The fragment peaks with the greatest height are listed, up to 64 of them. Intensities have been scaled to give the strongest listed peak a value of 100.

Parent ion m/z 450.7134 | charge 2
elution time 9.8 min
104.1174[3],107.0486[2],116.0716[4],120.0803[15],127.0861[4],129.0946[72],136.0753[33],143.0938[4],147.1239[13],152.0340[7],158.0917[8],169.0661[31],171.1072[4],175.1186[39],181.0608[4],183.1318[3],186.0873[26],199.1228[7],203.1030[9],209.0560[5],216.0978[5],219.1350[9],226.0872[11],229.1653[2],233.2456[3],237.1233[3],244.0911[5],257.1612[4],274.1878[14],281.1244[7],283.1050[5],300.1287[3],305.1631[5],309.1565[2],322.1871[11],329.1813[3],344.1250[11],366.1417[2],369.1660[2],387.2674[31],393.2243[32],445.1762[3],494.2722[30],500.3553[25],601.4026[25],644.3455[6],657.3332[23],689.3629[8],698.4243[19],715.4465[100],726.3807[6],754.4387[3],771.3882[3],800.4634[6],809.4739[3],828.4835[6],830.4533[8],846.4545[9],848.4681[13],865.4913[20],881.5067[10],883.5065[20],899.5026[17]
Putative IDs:
- ENYTAFR | 0.99
PTMs: none
Molecular formula: C40H57N11O13
Share of listed intensity explained: 25%
Bonds covered: 5 of 6
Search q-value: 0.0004
Neutral mass: 899.412 Da
Order not shown by the fragments: E1-N2
Labelled peaks:
104.1174[3] "?",107.0486[2] "?",116.0716[4] "?",120.0803[15] "Imm-F",127.0861[4] "?",129.0946[72] "?",136.0753[33] "Imm-Y",143.0938[4] "?",147.1239[13] "?",152.0340[7] "?",158.0917[8] "y1-NH3",169.0661[31] "?",171.1072[4] "?",175.1186[39] "y1",181.0608[4] "?",183.1318[3] "?",186.0873[26] "?",199.1228[7] "?",203.1030[9] "?",209.0560[5] "?",216.0978[5] "a2",219.1350[9] "?",226.0872[11] "?",229.1653[2] "?",233.2456[3] "?",237.1233[3] "?",244.0911[5] "b2",257.1612[4] "?",274.1878[14] "?",281.1244[7] "?",283.1050[5] "?",300.1287[3] "?",305.1631[5] "y2-NH3",309.1565[2] "?",322.1871[11] "y2",329.1813[3] "?",344.1250[11] "?",366.1417[2] "?",369.1660[2] "?",387.2674[31] "?",393.2243[32] "y3",445.1762[3] "?",494.2722[30] "y4",500.3553[25] "?",601.4026[25] "?",644.3455[6] "?",657.3332[23] "y5",689.3629[8] "?",698.4243[19] "?",715.4465[100] "?",726.3807[6] "?",754.4387[3] "?",771.3882[3] "?",800.4634[6] "?",809.4739[3] "?",828.4835[6] "?",830.4533[8] "?",846.4545[9] "?",848.4681[13] "?",865.4913[20] "?",881.5067[10] "?",883.5065[20] "?",899.5026[17] "?"
Probably co-isolated: GQNTLIVR (2+, m/z 450.77): b2 186.09, y2 274.19, b3 300.13, y4 500.36, y5 601.40, y6 715.45

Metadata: Peptides were produced with trypsin as the protease.